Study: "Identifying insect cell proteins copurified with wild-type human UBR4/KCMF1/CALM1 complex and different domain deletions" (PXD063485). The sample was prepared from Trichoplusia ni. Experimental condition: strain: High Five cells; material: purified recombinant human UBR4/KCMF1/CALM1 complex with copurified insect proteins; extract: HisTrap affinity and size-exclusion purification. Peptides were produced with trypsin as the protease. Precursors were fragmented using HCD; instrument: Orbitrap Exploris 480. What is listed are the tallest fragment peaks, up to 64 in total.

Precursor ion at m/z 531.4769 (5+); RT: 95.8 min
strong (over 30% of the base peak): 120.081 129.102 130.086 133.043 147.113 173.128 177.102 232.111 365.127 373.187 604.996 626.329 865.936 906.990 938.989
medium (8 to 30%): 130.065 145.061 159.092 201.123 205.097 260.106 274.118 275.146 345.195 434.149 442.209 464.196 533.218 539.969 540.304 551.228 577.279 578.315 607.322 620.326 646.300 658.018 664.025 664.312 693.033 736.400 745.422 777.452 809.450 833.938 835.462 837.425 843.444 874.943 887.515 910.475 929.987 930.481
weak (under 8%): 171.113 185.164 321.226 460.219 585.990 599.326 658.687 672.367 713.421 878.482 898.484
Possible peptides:
  GFC(cam)VISLGSDQSIRM(ox)VMDRLPKK: 80%
  GFC(cam)VISLGSDQSIRMVM(ox)DRLPKK: 15%
The doubt is over which residue is modified.
Taxon: Trichoplusia ni; Measured neutral mass: 2652.348 Da
Fragment assignments (best match):
120.081: immonium F
129.102: y1-H2O
130.086: y1-NH3
133.043: immonium C(cam)
145.061: GS internal
147.113: y1
171.113: LG internal
173.128: IS-CO internal
177.102: a2
201.123: IS internal
205.097: b2
232.111: C(cam)V-CO internal
260.106: C(cam)V internal
321.226: y5^2
365.127: b3
373.187: C(cam)VI internal
460.219: C(cam)VIS internal
464.196: b4
539.969: y13^3
540.304: y13^3 13C
577.279: b5
578.315: y14^3
607.322: y15^3
626.329: y16^3
646.300: b6-H2O
664.025: y17^3
664.312: b6
693.033: y18^3
713.421: y12-CH4SO^2
745.422: y12^2
777.452: y13-CH4SO^2
809.450: y13^2
878.482: y15-CH4SO^2
887.515: y7
906.990: y16-CH4SO^2
910.475: y15^2
929.987: y16-H2O^2
930.481: y16-NH3^2
938.989: y16^2